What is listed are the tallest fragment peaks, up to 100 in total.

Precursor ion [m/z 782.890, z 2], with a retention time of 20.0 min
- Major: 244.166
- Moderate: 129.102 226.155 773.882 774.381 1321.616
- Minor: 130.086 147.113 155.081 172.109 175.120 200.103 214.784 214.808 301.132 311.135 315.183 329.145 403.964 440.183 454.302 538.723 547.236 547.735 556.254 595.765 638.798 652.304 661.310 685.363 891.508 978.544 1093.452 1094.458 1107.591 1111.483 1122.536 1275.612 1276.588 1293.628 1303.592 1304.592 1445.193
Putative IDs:
* QAEEESHRGSPIPK: 99%
Calculated monoisotopic mass: 1563.7641 Da; Matched intensity: 80%; Protein's organism: Mus musculus; Neutral mass: 1563.765 Da
Ions assigned: 129.102 = y1-H2O; 130.086 = y1-NH3; 147.113 = y1; 172.109 = a2; 200.103 = b2; 226.155 = y2-H2O; 244.166 = y2; 311.135 = b3-H2O; 329.145 = b3; 440.183 = b4-H2O; 454.302 = y4; 547.236 = b10-H2O++; 547.735 = b10-NH3++; 595.765 = b11-H2O++; 652.304 = b12-H2O++; 661.310 = b12++; 773.882 = prec-H2O++; 774.381 = prec-NH3++; 891.508 = y8; 978.544 = y9; 1094.458 = b10-NH3; 1107.591 = y10; 1111.483 = b10; 1303.592 = b12-H2O; 1304.592 = b12-NH3; 1321.616 = b12

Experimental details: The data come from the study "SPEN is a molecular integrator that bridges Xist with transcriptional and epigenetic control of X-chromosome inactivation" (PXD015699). Taxonomy: Mus musculus. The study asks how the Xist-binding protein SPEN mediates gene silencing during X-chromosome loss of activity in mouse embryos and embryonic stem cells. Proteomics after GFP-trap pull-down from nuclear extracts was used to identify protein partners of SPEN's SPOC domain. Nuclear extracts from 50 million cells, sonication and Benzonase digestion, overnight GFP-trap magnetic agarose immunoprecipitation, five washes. Sample details: material: nuclear extract; extract: GFP-trap immunoprecipitate. Peptides were produced with trypsin as the protease. The measurements used Q Exactive HF-X as the mass spectrometer and HCD for fragmentation.